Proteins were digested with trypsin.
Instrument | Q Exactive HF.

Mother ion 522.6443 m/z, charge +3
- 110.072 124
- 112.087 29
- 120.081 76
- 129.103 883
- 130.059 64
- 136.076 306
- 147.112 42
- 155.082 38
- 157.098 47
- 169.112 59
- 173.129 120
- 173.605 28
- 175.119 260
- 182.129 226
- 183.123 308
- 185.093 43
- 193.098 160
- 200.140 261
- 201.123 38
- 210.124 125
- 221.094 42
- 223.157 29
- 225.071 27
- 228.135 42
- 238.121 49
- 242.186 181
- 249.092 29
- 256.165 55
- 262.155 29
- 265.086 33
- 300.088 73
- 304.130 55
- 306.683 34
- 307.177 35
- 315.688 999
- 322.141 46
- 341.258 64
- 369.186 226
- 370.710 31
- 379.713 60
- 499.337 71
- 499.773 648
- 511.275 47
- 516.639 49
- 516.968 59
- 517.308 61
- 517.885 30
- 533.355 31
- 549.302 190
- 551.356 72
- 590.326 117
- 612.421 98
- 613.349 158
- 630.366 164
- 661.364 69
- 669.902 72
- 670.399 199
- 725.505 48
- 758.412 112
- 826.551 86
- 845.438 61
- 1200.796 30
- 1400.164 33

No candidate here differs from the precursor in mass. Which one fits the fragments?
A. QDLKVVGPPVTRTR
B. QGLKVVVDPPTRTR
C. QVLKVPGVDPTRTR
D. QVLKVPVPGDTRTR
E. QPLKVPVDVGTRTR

Option C.

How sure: 99%
Annotated peaks:
| m/z | ion |
|---|---|
| 175.119 | y1 |
| 630.366 | y5 |
| 315.688 | y5^2+ |
| 499.773 | y9^2+ |
| 549.302 | y10^2+ |
| 613.349 | y11^2+ |
| 669.902 | y12^2+ |
| 228.135 | b2 |
| 517.308 | b10^2+ |
| 306.683 | y5-H2O^2+ |
| 307.177 | y5-NH3^2+ |
| 210.124 | b2-H2O |
| 551.356 | b5-NH3 |
| 200.140 | a2 |
| 516.639 | precursor-H2O^3+ |
| 516.968 | precursor-NH3^3+ |
| 129.103 | int GV-CO |
| 155.082 | int PG |
| 157.098 | int GV |
| 242.186 | int LK |
| 341.258 | int VLK |
| 112.087 | imm. R-NH3 |